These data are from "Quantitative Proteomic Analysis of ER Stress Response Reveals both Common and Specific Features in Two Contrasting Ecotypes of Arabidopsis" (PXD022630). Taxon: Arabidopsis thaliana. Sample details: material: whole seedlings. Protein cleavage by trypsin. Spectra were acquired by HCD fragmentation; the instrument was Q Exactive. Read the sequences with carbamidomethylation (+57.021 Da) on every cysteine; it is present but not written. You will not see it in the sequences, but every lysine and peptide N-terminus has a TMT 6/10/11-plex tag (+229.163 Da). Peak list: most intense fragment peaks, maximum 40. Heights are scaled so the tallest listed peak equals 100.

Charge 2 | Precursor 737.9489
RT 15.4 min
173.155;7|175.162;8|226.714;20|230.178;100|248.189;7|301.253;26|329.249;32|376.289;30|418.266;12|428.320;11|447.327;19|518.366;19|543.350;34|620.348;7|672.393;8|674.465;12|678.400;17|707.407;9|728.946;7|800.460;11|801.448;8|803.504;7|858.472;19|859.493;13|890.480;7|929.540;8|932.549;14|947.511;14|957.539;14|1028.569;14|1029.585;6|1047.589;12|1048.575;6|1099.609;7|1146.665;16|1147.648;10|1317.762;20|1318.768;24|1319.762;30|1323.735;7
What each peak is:
- 376.289: y1 +K
- 447.327: y2 +A
- 518.366: y3 +A
- 674.465: y5 +GV
- 803.504: y6 +E
- 932.549: y7 +E
- 1047.589: y8 +D
- 1146.665: y9 +V
- 329.249: b1 +V
- 428.320: b2 +V
- 543.350: b3 +D
- 672.393: b4 +E
- 801.448: b5 +E
- 858.472: b6 +G
- 957.539: b7 +V
- 1028.569: b8 +A
- 1099.609: b9 +A
- 1029.585: y8-18
- 301.253: a1
- 929.540: a7
- 728.946: precursor-18^2+
- 230.178: tag ion
- 1048.575: y8 M+1
Putative peptide: VVDEEGVAAK (0.99)
Formula: C59[13C]8H113N13[15N]2O21; Explained intensity: 66%; Cleavages seen: 9 of 9; Precursor neutral mass: 1473.883 Da; Residues whose order the peaks leave open: none